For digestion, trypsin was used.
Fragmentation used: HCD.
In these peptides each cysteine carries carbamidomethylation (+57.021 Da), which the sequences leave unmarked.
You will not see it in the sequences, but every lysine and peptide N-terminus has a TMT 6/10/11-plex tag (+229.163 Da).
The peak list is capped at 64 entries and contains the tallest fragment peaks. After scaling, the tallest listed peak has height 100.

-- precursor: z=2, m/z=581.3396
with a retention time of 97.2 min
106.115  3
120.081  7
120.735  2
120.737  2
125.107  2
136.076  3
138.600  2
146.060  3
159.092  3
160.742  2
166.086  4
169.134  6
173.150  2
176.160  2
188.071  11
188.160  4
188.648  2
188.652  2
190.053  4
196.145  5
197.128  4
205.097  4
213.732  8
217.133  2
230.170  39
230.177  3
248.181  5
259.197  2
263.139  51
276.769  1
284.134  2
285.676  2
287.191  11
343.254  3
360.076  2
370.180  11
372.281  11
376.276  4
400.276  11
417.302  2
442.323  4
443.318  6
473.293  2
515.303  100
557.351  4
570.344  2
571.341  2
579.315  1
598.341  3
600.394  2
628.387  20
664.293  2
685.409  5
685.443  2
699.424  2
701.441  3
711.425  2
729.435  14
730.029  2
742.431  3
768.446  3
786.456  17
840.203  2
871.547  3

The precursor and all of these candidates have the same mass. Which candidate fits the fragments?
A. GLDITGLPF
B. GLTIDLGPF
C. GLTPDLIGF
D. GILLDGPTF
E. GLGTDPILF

A, that is, GLDITGLPF.

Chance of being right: 99%
Explained peaks: b3 (515.303), y2 (263.139), tag ion (230.170), b4 (628.387), b6 (786.456), b5 (729.435), b2 (400.276), b1 (287.191), a2 (372.281), Imm-F (120.081), y1 (166.086), b6-18 (768.446), a5 (701.441), a4 (600.394), b5-18 (711.425), a1 (259.197)